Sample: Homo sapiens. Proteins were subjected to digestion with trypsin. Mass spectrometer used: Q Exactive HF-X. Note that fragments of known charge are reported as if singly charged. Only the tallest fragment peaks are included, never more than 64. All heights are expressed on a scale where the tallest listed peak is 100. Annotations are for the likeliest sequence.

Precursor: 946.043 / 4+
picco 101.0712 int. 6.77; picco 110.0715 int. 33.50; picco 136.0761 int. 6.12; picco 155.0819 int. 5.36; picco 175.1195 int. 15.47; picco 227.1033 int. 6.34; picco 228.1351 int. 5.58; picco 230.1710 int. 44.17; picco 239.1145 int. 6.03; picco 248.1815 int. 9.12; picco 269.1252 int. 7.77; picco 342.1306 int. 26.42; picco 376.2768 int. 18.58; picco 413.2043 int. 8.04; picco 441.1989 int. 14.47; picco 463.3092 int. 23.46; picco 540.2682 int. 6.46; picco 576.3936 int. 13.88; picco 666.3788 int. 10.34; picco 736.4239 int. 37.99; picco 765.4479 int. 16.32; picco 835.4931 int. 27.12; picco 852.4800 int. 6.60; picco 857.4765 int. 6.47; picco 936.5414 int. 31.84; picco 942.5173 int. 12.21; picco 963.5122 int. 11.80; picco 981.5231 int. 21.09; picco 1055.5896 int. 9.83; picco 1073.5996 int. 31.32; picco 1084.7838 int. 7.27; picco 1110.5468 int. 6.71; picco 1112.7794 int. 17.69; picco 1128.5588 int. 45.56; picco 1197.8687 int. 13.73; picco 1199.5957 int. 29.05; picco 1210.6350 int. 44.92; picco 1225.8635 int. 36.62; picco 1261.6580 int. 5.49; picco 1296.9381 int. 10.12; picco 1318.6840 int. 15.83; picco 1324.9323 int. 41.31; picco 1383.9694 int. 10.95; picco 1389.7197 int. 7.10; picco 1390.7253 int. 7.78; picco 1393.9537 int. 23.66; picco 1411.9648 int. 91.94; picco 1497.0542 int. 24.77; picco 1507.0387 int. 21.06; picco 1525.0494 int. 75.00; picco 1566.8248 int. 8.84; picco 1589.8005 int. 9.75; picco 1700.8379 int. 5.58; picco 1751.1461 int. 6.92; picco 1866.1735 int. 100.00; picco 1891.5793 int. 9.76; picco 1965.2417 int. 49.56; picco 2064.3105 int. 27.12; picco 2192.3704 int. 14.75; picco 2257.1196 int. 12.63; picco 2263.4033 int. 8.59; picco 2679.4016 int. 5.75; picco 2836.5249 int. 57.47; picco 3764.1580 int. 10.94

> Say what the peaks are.
376.2768 y1, 463.3092 y2, 576.3936 y3, 736.4239 y4, 835.4931 y5, 936.5414 y6, 1073.5996 y7, 1261.6580 y9, 1318.6840 y10, 1389.7197 y11, 1589.8005 y13, 2257.1196 y19, 1112.7794 b4, 1225.8635 b5, 1324.9323 b6, 1411.9648 b7, 1525.0494 b8, 1751.1461 b10, 1866.1735 b11, 1965.2417 b12, 2064.3105 b13, 2192.3704 b14, 2263.4033 b15, 1055.5896 y7-18, 1700.8379 y14-17, 1393.9537 b7-18, 1507.0387 b8-18, 1084.7838 a4, 1197.8687 a5, 1296.9381 a6, 1383.9694 a7, 1497.0542 a8, 227.1033 int. PE, 228.1351 int. VQ, 239.1145 int. HT, 342.1306 int. PED, 441.1989 int. PEDV, 540.2682 int. PEDVV, 101.0712 Q immonium, 110.0715 H immonium, 230.1710 intact tag, 1390.7253 y11 13C

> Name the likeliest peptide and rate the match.
[TMT6plex]-K[TMT6plex]K[TMT6plex]PALVSIPEDVVQAEAGGMHTVC[Carbamidomethyl]LSK[TMT6plex] (very strong)

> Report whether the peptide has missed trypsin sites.
The chain stayed uncut after K1, which makes 1.

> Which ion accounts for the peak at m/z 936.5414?
mz=936.5414; ion=y6; description=the last 6 residues (TVCLSK), charge 1+

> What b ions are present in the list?
b4, b5, b6, b7, b8, b10, b11, b12, b13, b14 and b15.